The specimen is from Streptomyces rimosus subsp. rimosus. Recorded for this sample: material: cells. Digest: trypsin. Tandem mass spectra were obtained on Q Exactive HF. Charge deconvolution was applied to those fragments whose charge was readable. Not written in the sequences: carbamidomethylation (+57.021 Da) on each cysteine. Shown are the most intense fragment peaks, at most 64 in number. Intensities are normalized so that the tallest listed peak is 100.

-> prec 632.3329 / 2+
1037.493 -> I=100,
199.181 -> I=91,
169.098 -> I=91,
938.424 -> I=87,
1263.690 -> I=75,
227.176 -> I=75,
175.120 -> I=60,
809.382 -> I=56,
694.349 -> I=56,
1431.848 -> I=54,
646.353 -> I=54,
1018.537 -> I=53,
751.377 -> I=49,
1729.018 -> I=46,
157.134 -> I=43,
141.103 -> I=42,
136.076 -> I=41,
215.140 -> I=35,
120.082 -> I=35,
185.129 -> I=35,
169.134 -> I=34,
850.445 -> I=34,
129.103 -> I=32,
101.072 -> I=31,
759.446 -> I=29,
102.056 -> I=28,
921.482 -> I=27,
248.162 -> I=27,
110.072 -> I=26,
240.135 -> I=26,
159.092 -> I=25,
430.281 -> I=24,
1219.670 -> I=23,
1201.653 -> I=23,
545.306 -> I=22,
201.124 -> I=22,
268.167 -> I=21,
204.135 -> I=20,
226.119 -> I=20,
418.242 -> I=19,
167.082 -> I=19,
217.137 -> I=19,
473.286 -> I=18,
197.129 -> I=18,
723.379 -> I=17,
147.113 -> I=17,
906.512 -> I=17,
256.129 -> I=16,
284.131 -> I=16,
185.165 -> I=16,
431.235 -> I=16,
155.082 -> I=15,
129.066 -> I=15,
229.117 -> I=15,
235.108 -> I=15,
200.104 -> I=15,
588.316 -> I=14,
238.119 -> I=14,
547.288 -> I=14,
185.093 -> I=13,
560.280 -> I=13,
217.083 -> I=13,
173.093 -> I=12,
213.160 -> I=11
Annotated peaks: {"102.06": "imm(E)", "120.08": "imm(F)", "175.12": "y1", "199.18": "a2", "227.18": "b2", "418.24": "y4", "547.29": "y5", "694.35": "y6", "809.38": "y7", "938.42": "y8", "1037.49": "y9"}
Assignment: LLVEDFETAAR
Conf.: 99%
Mods: none | Elemental formula: C56H90N14O19 | Calculated monoisotopic mass: 1262.6507 Da | Precursor error: +0.5 ppm | Intensity explained: 30% | Backbone bonds with an ion: 7 of 10 | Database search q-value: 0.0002 | Source protein: Glyoxalase-like domain protein (SRIMR7_10175, A0ABY3YWU3) | Position in protein: 8-18 | Protein's organism: Streptomyces rimosus | Neutral mass: 1262.651 Da | Order not shown by the fragments: T8-A10